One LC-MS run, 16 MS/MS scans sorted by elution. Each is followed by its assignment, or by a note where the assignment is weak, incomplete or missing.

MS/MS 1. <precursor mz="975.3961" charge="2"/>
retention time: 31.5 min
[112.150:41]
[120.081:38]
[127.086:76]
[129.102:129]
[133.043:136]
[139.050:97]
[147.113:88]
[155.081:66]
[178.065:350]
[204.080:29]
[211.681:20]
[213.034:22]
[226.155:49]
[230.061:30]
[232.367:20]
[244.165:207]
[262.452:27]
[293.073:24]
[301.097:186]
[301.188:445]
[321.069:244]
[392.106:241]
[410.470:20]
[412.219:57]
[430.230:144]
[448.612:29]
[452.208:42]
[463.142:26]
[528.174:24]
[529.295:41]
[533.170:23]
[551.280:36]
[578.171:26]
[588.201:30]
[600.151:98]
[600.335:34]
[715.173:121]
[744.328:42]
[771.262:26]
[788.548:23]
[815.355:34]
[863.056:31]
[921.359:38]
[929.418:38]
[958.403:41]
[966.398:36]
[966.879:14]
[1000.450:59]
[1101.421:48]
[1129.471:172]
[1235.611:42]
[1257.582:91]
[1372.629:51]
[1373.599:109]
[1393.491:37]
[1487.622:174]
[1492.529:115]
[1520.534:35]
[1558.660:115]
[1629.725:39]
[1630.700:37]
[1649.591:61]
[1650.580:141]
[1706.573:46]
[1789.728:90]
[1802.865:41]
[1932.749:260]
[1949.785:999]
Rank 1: C(+57.02)C(+57.02)AADDKEAC(+57.02)FAVEGPK, carrying a sodium ion in place of a proton (+21.982 Da) at an undetermined site
Reliability: 0.90
Interpreted peaks: y1 = 147.11, y2 = 244.17, y3 = 301.19, y4 = 430.23, y5 = 529.30, y6 = 600.34, y11 = 1235.61, y12 = 1372.63, y13 = 1487.62, y13 2+ = 744.33, y14 = 1558.66, y15 = 1629.73, y15 2+ = 815.36, y16 = 1789.73, b2 = 321.07, b3 = 392.11, b4 = 463.14, b5 = 578.17, b6 = 715.17, b13 = 1520.53, b14 = 1649.59, y1-H2O = 129.10, y2-H2O = 226.16, y4-H2O = 412.22, a1 = 133.04, a2 = 293.07, parent-H2O 2+ = 966.40, parent-NH3 2+ = 966.88, parent = 1949.79, int(GP-CO) = 127.09, int(GP) = 155.08, F immonium = 120.08

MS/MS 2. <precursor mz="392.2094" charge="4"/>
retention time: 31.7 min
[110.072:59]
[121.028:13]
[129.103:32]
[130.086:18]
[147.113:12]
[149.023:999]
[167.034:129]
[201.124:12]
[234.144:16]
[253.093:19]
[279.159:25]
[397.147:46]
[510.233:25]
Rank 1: LGSHDILSGSNHISK picked at isotope +1
Reliability: 0.60
Interpreted peaks: y1 = 147.11, y2 = 234.14, b5 = 510.23, y1-H2O = 129.10, y1-NH3 = 130.09, H immonium = 110.07

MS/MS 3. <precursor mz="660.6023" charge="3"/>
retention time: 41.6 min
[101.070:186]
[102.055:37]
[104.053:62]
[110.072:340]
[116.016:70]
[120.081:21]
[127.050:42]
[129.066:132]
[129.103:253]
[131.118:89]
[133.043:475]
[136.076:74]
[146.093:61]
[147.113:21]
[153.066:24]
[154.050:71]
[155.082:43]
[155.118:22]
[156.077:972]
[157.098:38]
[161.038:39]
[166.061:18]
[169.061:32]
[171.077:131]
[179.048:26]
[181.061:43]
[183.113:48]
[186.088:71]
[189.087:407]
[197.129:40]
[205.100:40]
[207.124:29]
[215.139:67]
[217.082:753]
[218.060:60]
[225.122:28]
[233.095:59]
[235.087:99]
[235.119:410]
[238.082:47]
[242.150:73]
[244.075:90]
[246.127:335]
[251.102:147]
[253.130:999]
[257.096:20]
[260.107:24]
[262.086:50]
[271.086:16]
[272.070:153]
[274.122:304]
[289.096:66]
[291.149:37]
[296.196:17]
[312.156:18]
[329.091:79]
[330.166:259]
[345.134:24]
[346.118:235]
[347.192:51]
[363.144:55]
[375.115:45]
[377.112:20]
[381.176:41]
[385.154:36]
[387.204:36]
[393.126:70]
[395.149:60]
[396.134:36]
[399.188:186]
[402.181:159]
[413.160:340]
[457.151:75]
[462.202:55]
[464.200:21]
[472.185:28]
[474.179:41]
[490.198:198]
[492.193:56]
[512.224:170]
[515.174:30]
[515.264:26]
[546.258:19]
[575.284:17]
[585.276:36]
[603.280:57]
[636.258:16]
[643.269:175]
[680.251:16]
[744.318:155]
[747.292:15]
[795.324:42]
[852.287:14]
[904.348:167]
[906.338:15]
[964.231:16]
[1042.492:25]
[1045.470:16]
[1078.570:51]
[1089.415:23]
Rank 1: SEIC(+57.02)IQC(+57.02)GQC(+57.02)TMVC(+57.02)PH
Reliability: 0.99
Interpreted peaks: y1 = 156.08, y2 = 253.13, y3 = 413.16, y4 = 512.22, y5 = 643.27, y6 = 744.32, y7 = 904.35, b2 = 217.08, b3 = 330.17, b4 = 490.20, b5 = 603.28, y2-H2O = 235.12, y3-H2O = 395.15, y11-H2O 2+ = 680.25, b3-H2O = 312.16, b4-H2O = 472.19, b5-H2O = 585.28, a2 = 189.09, a4 = 462.20, a5 = 575.28, int(GQ) = 186.09, int(TM-CO) = 205.10, int(C(+57.02)G) = 218.06, int(TM) = 233.10, int(IQ) = 242.15, int(C(+57.02)T-H2O) = 244.08, int(IC(+57.02)-CO) = 246.13, int(VC(+57.02)) = 260.11, int(C(+57.02)T) = 262.09, int(IC(+57.02)) = 274.12, int(QC(+57.02)) = 289.10, int(QC(+57.02)G) = 346.12, int(C(+57.02)TM-H2O) = 375.12, int(IC(+57.02)I) = 387.20, int(C(+57.02)TM) = 393.13, int(C(+57.02)IQ) = 402.18, int(QC(+57.02)GQ) = 474.18, int(C(+57.02)TMV) = 492.19, int(IC(+57.02)IQ) = 515.26, Q immonium = 101.07, E immonium = 102.06, M immonium = 104.05, H immonium = 110.07, C(cam) immonium = 133.04

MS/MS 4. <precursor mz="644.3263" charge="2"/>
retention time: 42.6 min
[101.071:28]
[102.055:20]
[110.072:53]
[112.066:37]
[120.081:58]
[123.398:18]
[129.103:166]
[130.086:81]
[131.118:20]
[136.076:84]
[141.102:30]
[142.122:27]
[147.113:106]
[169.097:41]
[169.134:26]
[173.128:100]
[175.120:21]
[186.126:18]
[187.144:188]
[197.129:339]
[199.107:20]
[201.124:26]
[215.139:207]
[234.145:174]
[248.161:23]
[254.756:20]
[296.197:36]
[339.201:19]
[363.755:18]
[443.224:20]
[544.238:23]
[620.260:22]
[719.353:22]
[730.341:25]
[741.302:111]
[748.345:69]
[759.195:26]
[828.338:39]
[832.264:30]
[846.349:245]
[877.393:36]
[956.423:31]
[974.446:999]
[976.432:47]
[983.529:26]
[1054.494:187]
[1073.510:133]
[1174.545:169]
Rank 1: ITVPEYTLDSK plus a sodium ion in place of a proton (+21.982 Da), site not determined
Reliability: 0.90
Interpreted peaks: y1 = 147.11, y2 = 234.15, y6 = 748.35, y7 = 877.39, y8 = 974.45, y9 = 1073.51, y10 = 1174.55, b2 = 215.14, b9 = 1054.49, y1-H2O = 129.10, y1-NH3 = 130.09, y6-H2O = 730.34, y8-H2O = 956.42, b2-H2O = 197.13, b3-H2O = 296.20, a2 = 187.14, int(TV-CO) = 173.13, int(TV) = 201.12, int(PEYTLD(+21.98)) = 741.30, E immonium = 102.06, Y immonium = 136.08

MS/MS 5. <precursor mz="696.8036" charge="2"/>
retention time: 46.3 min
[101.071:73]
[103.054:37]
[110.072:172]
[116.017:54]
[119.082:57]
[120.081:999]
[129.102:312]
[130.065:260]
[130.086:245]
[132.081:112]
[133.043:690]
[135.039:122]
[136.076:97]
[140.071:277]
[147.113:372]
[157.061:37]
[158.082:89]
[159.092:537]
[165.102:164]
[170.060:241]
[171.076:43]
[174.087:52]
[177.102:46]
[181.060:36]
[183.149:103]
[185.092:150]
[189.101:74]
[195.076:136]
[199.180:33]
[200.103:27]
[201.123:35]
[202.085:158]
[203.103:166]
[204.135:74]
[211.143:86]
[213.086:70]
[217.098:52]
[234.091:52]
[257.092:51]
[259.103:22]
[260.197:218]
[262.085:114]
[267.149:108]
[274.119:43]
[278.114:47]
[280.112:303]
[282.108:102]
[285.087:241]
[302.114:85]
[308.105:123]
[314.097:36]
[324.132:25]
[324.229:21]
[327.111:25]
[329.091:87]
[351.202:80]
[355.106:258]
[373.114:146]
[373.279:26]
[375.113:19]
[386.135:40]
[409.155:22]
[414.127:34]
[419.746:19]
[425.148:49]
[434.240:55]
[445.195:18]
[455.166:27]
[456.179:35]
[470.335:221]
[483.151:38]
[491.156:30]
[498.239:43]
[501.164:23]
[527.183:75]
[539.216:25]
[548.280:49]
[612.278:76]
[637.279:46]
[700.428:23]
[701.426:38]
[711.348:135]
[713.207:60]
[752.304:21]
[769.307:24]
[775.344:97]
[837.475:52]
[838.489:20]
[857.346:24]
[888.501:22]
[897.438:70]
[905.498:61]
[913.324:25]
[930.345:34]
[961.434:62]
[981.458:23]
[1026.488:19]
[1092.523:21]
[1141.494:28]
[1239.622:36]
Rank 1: WDESVYNM(+15.99)FGK picked at isotope +1
Reliability: 0.98
Interpreted peaks: y1 = 147.11, y2 = 204.14, y3 = 351.20, y4 = 498.24, y5 = 612.28, y6 = 775.34, y8 = 961.43, b2 = 302.11, y1-H2O = 129.10, y1-NH3 = 130.09, y4-CH4SO = 434.24, y5-CH4SO = 548.28, y6-CH4SO = 711.35, y9-CH4SO = 1026.49, a2 = 274.12, int(NM(+15.99)F) = 409.16, int(YNM(+15.99)) = 425.15, F immonium = 120.08, Y immonium = 136.08, W immonium = 159.09

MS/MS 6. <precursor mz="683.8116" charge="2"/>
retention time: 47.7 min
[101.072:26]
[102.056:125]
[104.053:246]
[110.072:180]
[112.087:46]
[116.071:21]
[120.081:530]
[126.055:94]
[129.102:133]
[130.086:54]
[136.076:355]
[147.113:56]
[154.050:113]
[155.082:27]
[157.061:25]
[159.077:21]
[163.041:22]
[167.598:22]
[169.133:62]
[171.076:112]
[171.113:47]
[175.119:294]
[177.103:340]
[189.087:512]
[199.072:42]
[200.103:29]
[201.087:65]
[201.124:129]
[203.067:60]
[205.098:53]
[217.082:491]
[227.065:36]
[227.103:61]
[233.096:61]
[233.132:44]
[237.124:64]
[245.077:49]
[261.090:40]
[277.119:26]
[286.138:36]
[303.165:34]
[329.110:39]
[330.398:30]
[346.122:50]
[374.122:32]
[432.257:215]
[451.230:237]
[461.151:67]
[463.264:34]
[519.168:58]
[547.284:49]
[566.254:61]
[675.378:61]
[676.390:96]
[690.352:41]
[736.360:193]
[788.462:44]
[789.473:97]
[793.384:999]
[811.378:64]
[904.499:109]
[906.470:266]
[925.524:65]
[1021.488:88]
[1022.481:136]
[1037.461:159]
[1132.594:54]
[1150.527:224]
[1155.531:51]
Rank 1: SEEDLGGLDFER
Reliability: 0.99
Interpreted peaks: y1 = 175.12, y3 = 451.23, y4 = 566.25, y6 = 736.36, y7 = 793.38, y8 = 906.47, y9 = 1021.49, y10 = 1150.53, b2 = 217.08, b3 = 346.12, b4 = 461.15, b2-H2O = 199.07, a2 = 189.09, int(LG) = 171.11, int(ED-H2O) = 227.07, int(ED) = 245.08, int(FE) = 277.12, int(DLG) = 286.14, int(EED) = 374.12, E immonium = 102.06, R-NH3 immonium = 112.09, F immonium = 120.08

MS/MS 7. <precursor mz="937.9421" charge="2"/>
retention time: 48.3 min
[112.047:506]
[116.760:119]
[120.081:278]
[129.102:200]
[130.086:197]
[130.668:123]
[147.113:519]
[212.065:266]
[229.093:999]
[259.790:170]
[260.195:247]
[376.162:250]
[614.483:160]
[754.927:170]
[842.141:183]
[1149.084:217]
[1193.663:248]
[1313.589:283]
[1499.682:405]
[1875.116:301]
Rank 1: NNFSVGIEDDVTNTSIK and a sodium ion in place of a proton (+21.982 Da), position not fixed by the fragments
Reliability: 0.40
Interpreted peaks: y1 = 147.11, y2 = 260.20, b2 = 229.09, b3 = 376.16, y1-H2O = 129.10, y1-NH3 = 130.09, b2-NH3 = 212.07, F immonium = 120.08

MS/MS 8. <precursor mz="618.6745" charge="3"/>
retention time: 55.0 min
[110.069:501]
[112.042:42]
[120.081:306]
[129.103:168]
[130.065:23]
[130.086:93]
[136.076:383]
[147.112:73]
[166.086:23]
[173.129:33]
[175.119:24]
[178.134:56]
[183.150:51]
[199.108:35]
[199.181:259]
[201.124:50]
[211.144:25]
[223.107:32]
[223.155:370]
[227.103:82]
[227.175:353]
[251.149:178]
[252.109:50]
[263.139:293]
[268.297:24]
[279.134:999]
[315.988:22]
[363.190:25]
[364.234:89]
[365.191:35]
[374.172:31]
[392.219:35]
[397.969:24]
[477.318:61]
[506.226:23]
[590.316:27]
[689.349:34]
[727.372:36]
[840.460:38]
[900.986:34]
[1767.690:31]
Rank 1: HIILPEFYLHNLSEK picked at isotope +1
Reliability: 0.99
Interpreted peaks: y1 = 147.11, y3 = 363.19, y5 = 590.32, y6 = 727.37, y7 = 840.46, b2 = 251.15, b3 = 364.23, b4 = 477.32, y1-H2O = 129.10, y1-NH3 = 130.09, a2 = 223.16, int(LS-CO) = 173.13, int(LP-CO) = 183.15, int(PE-CO) = 199.11, int(II-CO) = 199.18, int(LS) = 201.12, int(LP) = 211.14, int(PE) = 227.10, int(II) = 227.18, int(HN) = 252.11, int(LHN) = 365.19, int(PEF) = 374.17, H immonium = 110.07, F immonium = 120.08, Y immonium = 136.08

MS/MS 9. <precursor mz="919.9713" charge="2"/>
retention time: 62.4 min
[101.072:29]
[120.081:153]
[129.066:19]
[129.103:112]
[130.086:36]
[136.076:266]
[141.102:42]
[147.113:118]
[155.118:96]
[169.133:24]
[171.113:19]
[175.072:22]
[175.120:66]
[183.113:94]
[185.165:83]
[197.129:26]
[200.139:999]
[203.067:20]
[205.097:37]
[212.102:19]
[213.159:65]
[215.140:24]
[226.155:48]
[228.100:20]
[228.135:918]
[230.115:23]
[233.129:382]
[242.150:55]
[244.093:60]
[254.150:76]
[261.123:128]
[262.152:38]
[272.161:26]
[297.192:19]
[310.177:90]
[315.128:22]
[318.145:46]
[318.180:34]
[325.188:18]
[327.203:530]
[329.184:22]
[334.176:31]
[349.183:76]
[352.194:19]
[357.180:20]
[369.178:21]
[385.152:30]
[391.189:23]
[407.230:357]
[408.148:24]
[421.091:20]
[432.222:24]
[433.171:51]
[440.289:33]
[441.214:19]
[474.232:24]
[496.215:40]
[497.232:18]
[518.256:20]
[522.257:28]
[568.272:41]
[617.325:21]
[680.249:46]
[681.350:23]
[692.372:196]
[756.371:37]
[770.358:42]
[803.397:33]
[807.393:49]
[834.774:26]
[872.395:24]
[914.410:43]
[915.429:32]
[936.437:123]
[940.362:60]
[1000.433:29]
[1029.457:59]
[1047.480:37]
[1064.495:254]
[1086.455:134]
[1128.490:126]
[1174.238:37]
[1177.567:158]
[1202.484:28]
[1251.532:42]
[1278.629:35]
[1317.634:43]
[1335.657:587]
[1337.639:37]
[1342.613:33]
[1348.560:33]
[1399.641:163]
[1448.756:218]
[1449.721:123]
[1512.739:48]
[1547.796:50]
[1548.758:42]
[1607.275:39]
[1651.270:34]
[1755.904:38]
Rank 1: NLVLGTLQEDFIM(+31.99)SAR
Reliability: 0.90
Interpreted peaks: y1 = 175.12, y4 = 496.22, y6 = 756.37, y8 = 1000.43, y9 = 1128.49, y11 = 1342.61, y12 = 1399.64, y13 = 1512.74, b2 = 228.14, b3 = 327.20, b4 = 440.29, b3-NH3 = 310.18, a2 = 200.14, int(LGT-H2O) = 254.15, int(LGT) = 272.16, Q immonium = 101.07, F immonium = 120.08

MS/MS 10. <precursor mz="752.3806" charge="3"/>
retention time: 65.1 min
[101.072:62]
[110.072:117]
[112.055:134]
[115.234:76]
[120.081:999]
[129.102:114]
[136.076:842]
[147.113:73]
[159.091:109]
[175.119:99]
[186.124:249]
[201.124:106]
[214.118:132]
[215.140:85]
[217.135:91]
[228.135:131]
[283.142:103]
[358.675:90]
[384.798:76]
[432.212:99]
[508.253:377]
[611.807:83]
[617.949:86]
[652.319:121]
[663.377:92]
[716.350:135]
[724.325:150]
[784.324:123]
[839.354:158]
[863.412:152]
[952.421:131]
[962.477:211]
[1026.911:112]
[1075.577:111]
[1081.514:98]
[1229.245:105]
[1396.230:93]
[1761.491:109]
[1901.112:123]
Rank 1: NRYPGQFVIVQIDTDFGER picked at isotope +1
Reliability: 0.98
Interpreted peaks: y1 = 175.12, y4 = 508.25, y6 = 724.33, y7 = 839.35, y8 = 952.42, b6 = 716.35, b6 2+ = 358.68, b7 = 863.41, b7 2+ = 432.21, b8 = 962.48, b9 = 1075.58, int(VQ) = 228.14, int(PGQ) = 283.14, Q immonium = 101.07, F immonium = 120.08, Y immonium = 136.08

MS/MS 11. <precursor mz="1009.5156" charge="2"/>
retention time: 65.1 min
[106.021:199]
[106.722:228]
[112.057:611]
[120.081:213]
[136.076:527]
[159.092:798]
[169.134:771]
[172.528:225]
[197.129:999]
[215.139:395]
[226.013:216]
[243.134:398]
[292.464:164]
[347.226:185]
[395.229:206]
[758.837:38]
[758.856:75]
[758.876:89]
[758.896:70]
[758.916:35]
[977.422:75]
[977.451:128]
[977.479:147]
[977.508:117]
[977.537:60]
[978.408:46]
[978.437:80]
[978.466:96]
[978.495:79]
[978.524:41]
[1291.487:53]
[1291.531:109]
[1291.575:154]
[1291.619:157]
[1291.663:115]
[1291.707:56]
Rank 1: LETPVWSNITEEAAESLK picked at isotope +1
Reliability: 0.60
Interpreted peaks: y3 = 347.23, y9 = 977.48, y12 = 1291.62, b2 = 243.13, a2 = 215.14, W immonium = 159.09

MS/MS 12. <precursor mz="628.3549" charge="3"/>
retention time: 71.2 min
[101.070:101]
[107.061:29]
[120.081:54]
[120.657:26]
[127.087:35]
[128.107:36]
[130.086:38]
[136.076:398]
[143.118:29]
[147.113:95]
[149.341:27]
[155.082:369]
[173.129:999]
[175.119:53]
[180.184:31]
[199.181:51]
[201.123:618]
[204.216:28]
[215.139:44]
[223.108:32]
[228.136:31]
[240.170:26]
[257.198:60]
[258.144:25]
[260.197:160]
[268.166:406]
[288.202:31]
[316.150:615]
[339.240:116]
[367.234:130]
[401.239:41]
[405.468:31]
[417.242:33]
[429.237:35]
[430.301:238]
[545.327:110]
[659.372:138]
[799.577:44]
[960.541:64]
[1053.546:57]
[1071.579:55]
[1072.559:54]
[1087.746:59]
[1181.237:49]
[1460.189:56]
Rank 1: SLDIPGLVQTSLNN(+0.98)GILK
Reliability: 0.98
Interpreted peaks: y1 = 147.11, y2 = 260.20, y4 = 430.30, y5 = 545.33, y6 = 659.37, y9 = 960.54, b2 = 201.12, b3 = 316.15, b4 = 429.24, y1-NH3 = 130.09, a2 = 173.13, a4 = 401.24, int(PG-CO) = 127.09, int(PG) = 155.08, int(VQ) = 228.14, int(IPG) = 268.17, int(PGLV) = 367.23, Q immonium = 101.07

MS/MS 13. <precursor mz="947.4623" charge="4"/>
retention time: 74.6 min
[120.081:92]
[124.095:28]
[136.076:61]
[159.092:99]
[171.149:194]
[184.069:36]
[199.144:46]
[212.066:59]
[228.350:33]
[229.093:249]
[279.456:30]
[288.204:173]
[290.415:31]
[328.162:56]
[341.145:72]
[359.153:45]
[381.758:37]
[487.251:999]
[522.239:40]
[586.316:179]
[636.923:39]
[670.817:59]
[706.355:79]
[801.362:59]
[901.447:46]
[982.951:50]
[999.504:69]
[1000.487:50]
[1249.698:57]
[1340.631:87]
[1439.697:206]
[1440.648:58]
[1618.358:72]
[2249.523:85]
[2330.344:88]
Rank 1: VVGSFC(+57.02)IHVPDEVVVAGGAIATGLC(+57.02)SGSQFWVPGGEK
Reliability: 0.60
Interpreted peaks: y5 = 487.25, y6 = 586.32, b2 = 199.14, b9 = 999.50, b12 = 1340.63, b12 2+ = 670.82, b13 = 1439.70, y8-H2O = 901.45, a2 = 171.15, int(PGGE) = 341.15, F immonium = 120.08, W immonium = 159.09

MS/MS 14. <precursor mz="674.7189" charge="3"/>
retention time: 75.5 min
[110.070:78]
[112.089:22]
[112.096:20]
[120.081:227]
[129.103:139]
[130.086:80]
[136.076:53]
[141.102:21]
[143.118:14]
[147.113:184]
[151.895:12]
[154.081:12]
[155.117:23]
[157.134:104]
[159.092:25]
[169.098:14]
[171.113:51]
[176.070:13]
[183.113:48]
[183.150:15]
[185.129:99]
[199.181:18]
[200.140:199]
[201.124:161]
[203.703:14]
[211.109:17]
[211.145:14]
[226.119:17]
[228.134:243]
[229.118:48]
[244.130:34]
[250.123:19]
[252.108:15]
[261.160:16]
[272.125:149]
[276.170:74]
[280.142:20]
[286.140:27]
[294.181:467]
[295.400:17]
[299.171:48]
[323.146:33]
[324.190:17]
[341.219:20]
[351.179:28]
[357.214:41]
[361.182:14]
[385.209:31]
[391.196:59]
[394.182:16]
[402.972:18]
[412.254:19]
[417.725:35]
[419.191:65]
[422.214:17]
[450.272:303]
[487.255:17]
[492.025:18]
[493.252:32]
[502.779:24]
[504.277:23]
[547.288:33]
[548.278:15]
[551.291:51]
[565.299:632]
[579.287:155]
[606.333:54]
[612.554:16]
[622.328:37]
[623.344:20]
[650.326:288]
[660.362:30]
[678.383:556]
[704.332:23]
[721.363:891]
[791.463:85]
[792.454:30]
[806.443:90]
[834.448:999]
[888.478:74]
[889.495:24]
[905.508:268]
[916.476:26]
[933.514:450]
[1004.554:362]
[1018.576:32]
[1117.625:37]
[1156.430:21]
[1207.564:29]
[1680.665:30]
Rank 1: DIVNHAALVALNILN(+0.98)GVFK
Reliability: 0.99
Interpreted peaks: y1 = 147.11, y2 = 294.18, y4 = 450.27, y5 = 565.30, y6 = 678.38, y7 = 791.46, y8 = 905.51, b2 = 229.12, b5 = 579.29, b6 = 650.33, b7 = 721.36, b7 2+ = 361.18, b8 = 834.45, b8 2+ = 417.73, b9 = 933.51, b10 = 1004.55, b10 2+ = 502.78, b11 = 1117.63, y1-H2O = 129.10, y1-NH3 = 130.09, y2-H2O = 276.17, y5-NH3 = 548.28, y8-NH3 = 888.48, b2-H2O = 211.11, b7-NH3 = 704.33, b9-NH3 = 916.48, b16-H2O 2+ = 806.44, a2 = 201.12, a5 = 551.29, a6 = 622.33, int(VA-CO) = 143.12, int(AL-CO) = 157.13, int(VA) = 171.11, int(AL) = 185.13, int(LN-CO) = 200.14, int(LN) = 228.13, int(NH) = 252.11, int(N(+0.98)GV) = 272.13, int(HAA) = 280.14, int(LN(+0.98)G) = 286.14, int(ALN) = 299.17, int(NHA) = 323.15, int(LNI) = 341.22, int(VNH) = 351.18, int(LN(+0.98)GV) = 385.21, int(NHAA) = 394.18, int(ALNI) = 412.25, int(N(+0.98)GVF) = 419.19, int(VNHA) = 422.21, H immonium = 110.07, F immonium = 120.08

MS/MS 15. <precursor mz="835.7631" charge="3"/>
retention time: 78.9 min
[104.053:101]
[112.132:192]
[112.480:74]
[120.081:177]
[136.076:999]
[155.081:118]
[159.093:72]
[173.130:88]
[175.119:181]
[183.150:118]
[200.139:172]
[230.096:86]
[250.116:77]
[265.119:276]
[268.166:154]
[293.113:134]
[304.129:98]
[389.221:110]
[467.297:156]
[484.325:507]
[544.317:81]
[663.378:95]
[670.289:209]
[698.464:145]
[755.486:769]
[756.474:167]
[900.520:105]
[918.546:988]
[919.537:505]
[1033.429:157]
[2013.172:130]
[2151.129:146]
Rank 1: YEPC(+57.02)GLNQM(+15.99)YSLLYGTLPIVR picked at isotope +2
Reliability: 0.85
Interpreted peaks: y1 = 175.12, y4 = 484.33, y6 = 698.46, y7 = 755.49, y8 = 918.55, b2 = 293.11, y4-NH3 = 467.30, y8-H2O = 900.52, a2 = 265.12, M immonium = 104.05, Y immonium = 136.08

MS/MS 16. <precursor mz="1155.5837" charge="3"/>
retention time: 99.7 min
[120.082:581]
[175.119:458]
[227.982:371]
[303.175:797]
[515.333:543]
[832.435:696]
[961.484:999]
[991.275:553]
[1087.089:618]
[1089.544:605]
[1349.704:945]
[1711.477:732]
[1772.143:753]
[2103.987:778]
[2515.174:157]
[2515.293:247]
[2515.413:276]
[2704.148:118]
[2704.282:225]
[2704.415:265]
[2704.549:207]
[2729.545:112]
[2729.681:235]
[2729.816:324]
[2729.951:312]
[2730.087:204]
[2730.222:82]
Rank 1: GLNQASTNAQN(+0.98)GISFIQVAEAFLQETTDVIQR
Reliability: 0.40
Other candidates: GLNQASTN(+0.98)AQNGISFIQVAEAFLQETTDVIQR (0.05); GLN(+0.98)QASTNAQNGISFIQVAEAFLQETTDVIQR (0.05)
Interpreted peaks (best match): y1 = 175.12, y2 = 303.18, y4 = 515.33, y8 = 961.48, y9 = 1089.54, y11 = 1349.70, F immonium = 120.08

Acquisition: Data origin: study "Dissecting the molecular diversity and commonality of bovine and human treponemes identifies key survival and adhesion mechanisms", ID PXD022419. Protease: trypsin. Instrument = Q Exactive.